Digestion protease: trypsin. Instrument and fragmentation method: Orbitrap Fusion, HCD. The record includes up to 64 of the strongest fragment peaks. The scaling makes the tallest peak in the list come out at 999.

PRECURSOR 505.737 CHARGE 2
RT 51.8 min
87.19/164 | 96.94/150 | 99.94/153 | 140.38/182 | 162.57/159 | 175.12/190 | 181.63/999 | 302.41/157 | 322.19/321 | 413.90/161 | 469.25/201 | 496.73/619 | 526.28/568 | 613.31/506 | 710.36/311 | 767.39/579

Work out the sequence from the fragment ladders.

For precursor m/z 505.737 and charge 2+: neutral mass 1009.459 Da.

y fragments, read from the C-terminus, starting with one water and one proton (19.018):
y1 175.12: +156.10 = R
y2 322.19: +147.07 = F
y3 469.25: +147.06 = F
y4 526.28: +57.03 = G
y5 613.31: +87.03 = S
y6 710.36: +97.05 = P
y7 767.39: +57.03 = G
Gap from the last y ion to MH+: 243.08 = maybe D + Q, or E + N; order not shown

These singly charged ions give only part of the sequence: (243.08 Da)GPSGFFR.

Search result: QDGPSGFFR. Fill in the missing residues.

Gap 243.08 -> QD (243.086)
Calculated mass 1009.462 Da; observed 1009.459 Da.

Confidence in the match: confident
Ion assignments:
| m/z | ion |
|---|---|
| 175.12 | y1 |
| 322.19 | y2 |
| 469.25 | y3 |
| 496.73 | p-18^2+ |
| 526.28 | y4 |
| 613.31 | y5 |
| 710.36 | y6 |
| 767.39 | y7 |